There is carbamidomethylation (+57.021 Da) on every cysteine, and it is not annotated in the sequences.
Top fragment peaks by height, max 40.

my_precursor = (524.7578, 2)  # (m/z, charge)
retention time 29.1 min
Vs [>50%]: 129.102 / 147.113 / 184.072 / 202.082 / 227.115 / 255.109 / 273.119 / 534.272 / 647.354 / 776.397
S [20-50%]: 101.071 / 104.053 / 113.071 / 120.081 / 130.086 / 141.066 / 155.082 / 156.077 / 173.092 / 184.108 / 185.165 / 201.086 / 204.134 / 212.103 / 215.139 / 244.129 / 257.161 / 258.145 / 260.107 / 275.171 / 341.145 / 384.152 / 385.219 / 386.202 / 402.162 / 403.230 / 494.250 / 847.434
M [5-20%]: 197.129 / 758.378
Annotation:
mz,ion
147.113,y1 +K
275.171,y2 +Q
403.230,y3 +Q
534.272,y4 +M
647.354,y5 +L
776.397,y6 +E
847.434,y7 +A
202.082,b2 +[Carbamyl]-GT
273.119,b3 +A
402.162,b4 +E
129.102,y1-H2O
130.086,y1-NH3
257.161,y2-H2O
258.145,y2-NH3
385.219,y3-H2O
386.202,y3-NH3
184.072,b2-H2O
255.109,b3-H2O
384.152,b4-H2O
155.082,internal-TA-H2O
173.092,internal-TA
201.086,internal-AE
260.107,internal-MQ
101.071,imm. Q
104.053,imm. M
Possible sequences:
1. [Carbamyl]-GTAELMQQK | 99%
Molecular formula: C42H73N13O16S
Precursor error: -0.8 ppm
Share of listed intensity explained: 73%
Bond coverage: 7 of 8
From protein: Betaine--homocysteine S-methyltransferase 1 (BHMT, Q93088)
Location: 378-386
Order taken from the database: G1-T2

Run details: The biological source of the sample is Homo sapiens. Sample details: method: Q Exactive, LC-MS/MS. Digestion: trypsin. MS/MS fragmentation: HCD.